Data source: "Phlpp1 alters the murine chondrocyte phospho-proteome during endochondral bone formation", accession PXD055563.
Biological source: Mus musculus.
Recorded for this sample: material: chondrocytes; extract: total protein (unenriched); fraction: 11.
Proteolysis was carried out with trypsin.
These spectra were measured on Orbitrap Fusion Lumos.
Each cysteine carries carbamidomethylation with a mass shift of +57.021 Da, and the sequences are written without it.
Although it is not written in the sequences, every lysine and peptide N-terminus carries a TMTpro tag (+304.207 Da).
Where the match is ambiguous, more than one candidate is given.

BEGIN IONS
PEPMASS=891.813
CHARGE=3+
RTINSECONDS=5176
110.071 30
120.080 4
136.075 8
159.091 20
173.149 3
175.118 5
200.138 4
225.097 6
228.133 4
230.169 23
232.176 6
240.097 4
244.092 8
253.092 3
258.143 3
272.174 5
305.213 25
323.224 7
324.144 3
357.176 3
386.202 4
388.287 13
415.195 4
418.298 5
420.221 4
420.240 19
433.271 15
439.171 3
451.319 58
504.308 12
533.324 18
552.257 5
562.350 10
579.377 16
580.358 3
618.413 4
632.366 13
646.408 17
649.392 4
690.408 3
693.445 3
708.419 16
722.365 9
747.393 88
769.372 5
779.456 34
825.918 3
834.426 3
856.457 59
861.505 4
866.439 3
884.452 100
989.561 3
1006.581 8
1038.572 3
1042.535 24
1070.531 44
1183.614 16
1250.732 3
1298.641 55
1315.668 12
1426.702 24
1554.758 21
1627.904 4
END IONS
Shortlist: {"QAQDHWLDQQLNIAEQK": "99%"}
PTMs: only the fixed ones
Chemical formula: C105[13C]14H187N29[15N]4O36
Theoretical neutral mass: 2672.4168 Da
Explained intensity: 79%
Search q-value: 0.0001
Precursor neutral mass: 2672.417 Da
Ions assigned:
m/z 110.07: immonium H
m/z 159.09: immonium W
m/z 200.14: internal LN-28
m/z 225.10: internal DH-28
m/z 228.13: internal LN
m/z 244.09: internal QD
m/z 253.09: internal DH
m/z 305.21: cleaved tag
m/z 324.14: internal HW
m/z 357.18: internal LDQ
m/z 415.20: internal WLD
m/z 433.27: b1
m/z 439.17: internal DHW
m/z 451.32: y1
m/z 504.31: b2
m/z 552.26: internal DHWL
m/z 562.35: y2-17
m/z 579.38: y2
m/z 632.37: b3
m/z 690.41: y3-18
m/z 708.42: y3
m/z 747.39: b4
m/z 769.37: b10-17(2+)
m/z 779.46: y4
m/z 825.92: b11-17(2+)
m/z 834.43: b11(2+)
m/z 856.46: a5
m/z 866.44: b5-18
m/z 884.45: b5
m/z 989.56: y6-17
m/z 1006.58: y6
m/z 1042.54: a6
m/z 1070.53: b6
m/z 1183.61: b7
m/z 1298.64: b8
m/z 1426.70: b9
m/z 1554.76: b10